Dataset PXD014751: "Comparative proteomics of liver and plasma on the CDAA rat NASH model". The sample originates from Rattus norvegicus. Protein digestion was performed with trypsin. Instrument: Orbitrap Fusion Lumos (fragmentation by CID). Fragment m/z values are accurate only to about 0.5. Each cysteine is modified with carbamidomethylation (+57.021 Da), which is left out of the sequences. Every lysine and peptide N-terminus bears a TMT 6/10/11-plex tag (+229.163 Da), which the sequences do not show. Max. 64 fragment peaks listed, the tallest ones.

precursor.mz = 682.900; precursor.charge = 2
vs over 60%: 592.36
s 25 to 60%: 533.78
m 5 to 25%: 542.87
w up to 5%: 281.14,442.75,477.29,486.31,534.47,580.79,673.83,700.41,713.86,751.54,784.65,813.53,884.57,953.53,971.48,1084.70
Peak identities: {"542.87": "b9²⁺", "673.83": "prec-H2O²⁺", "1084.70": "b9", "953.53": "b8-H2O", "813.53": "b6", "700.41": "b5", "281.14": "y2", "971.48": "b8", "884.57": "b7"}
Assignment: AVSNVIASLVY
Certainty: strong, 90%
Calculated mass: 1363.7914 Da
Backbone bonds with an ion: 5 of 10
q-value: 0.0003
Protein match: Cytochrome P450 2D26 (Cyp2d26, P10634)
Taxon: Rattus norvegicus
Precursor neutral mass: 1363.785 Da
Peptide ends: one end was not made by the enzyme